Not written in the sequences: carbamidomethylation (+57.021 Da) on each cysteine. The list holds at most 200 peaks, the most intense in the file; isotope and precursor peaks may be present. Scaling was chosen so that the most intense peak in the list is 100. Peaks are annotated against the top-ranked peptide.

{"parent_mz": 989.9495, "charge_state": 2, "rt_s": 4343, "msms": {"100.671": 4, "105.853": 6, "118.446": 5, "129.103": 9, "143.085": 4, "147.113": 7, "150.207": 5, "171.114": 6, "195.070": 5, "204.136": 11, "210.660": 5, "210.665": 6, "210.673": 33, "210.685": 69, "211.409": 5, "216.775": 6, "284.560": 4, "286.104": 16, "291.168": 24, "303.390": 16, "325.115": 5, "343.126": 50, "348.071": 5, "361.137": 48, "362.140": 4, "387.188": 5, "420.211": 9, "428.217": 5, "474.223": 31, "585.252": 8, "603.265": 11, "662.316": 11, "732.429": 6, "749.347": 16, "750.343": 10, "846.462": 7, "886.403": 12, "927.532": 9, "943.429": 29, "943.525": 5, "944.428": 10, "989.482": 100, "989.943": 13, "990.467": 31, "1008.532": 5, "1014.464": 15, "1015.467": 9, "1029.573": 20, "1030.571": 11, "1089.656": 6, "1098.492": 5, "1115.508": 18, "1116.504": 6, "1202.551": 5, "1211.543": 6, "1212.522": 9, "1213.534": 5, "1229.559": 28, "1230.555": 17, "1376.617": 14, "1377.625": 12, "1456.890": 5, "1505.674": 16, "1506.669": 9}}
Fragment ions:
- 147.11: y1
- 204.14: y2
- 291.17: y3
- 420.21: y4
- 662.32: y6
- 749.35: y7
- 886.40: y8
- 943.43: y9
- 1014.46: y10
- 1115.51: y11
- 1229.56: y12
- 1376.62: y13
- 1505.67: y14
- 361.14: b4
- 474.22: b5
- 603.27: b6
- 129.10: y1-H2O
- 1098.49: y11-NH3
- 1211.54: y12-H2O
- 286.10: b3-H2O
- 343.13: b4-H2O
- 585.25: b6-H2O
- 1212.52: b12-H2O
- 989.94: precursor^2
- 171.11: int(GI)
- 387.19: int(SGIE)
- 362.14: b4 isotope
- 750.34: y7 isotope
- 944.43: y9 isotope
- 1015.47: y10 isotope
- 1116.50: y11 isotope
- 1213.53: b12-H2O isotope
- 1230.56: y12 isotope
- 1377.63: y13 isotope
- 1506.67: y14 isotope
Proposed peptide: [Formyl]-TSSGIEFNTAGHSNQESGK
P(correct): 90%
Mods: formylation on the N-terminus
Formula: C80H123N25O34
Calculated mass: 1977.8664 Da
Bonds covered: 14 of 18
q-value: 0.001
Protein: Voltage-dependent anion-selective channel (porin, Q94920)
Protein positions: 34-52
Precursor neutral mass: 1977.884 Da
Stretches of unproven order: T1-G4, N14-Q15

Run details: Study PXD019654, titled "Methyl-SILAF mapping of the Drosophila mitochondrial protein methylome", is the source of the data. Organism of origin: Drosophila melanogaster. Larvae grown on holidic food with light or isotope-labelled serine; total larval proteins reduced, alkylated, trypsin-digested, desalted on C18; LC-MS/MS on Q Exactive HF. Peptides were produced with trypsin as the protease. Acquired with HCD fragmentation.